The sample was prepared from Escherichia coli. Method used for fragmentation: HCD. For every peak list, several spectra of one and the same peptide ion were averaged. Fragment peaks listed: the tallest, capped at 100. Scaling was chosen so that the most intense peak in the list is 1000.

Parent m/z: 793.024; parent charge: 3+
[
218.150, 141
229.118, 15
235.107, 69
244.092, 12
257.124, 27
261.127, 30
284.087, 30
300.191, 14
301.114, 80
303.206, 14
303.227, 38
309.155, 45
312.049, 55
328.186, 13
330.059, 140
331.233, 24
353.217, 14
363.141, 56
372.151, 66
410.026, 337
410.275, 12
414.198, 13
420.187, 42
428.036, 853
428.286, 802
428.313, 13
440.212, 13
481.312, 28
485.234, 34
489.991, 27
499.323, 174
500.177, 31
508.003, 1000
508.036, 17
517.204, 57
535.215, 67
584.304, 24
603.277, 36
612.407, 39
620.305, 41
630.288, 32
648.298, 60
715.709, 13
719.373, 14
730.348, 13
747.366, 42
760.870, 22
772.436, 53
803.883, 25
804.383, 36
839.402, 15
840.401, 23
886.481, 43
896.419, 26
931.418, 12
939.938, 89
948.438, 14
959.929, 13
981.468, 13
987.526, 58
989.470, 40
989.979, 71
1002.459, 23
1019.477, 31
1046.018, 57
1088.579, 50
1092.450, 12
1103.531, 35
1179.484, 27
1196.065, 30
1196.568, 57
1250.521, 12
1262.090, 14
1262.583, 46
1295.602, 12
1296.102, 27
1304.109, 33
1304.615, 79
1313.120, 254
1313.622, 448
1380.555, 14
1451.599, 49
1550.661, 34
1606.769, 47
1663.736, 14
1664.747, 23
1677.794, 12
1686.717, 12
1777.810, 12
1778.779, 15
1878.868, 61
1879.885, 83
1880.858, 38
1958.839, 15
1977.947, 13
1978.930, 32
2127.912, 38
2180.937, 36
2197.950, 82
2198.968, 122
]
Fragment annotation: 218.150: y_2 +AK; 331.233: y_3 +L; 428.286: y_4 +P; 499.323: y_5 +A; 612.407: y_6 +L; 772.436: y_7 +C[Carbamidomethyl]; 886.481: y_8 +N; 987.526: y_9 +T; 1088.579: y_10 +T; 235.107: b_2 +YA; 420.187: b_4 +GQ; 535.215: b_5 +D; 648.298: b_6 +I; 747.366: b_7 +V; 948.438: b_9 +SN; 1019.477: b_10 +A; 410.275: y_4-H2O; 517.204: b_5-H2O; 630.288: b_6-H2O; 931.418: b_9-NH3; 1002.459: b_10-NH3; 620.305: a_6; 719.373: a_7; 257.124: AGQ internal; 300.191: IVS internal; 301.114: GQD internal; 328.186: DIV internal; 353.217: APLA internal; 372.151: AGQD internal; 414.198: GQDI internal
Candidates, best first: {"YAGQDIVSNAS[Phospho]CTTNC[Carbamidomethyl]LAPLAK": "fair, 80%", "YAGQDIVSNASCT[Phospho]TNC[Carbamidomethyl]LAPLAK": "speculative, 15%"}
From protein: Glyceraldehyde-3-phosphate dehydrogenase A (gapA, P0A9B2)
Residues: 139-160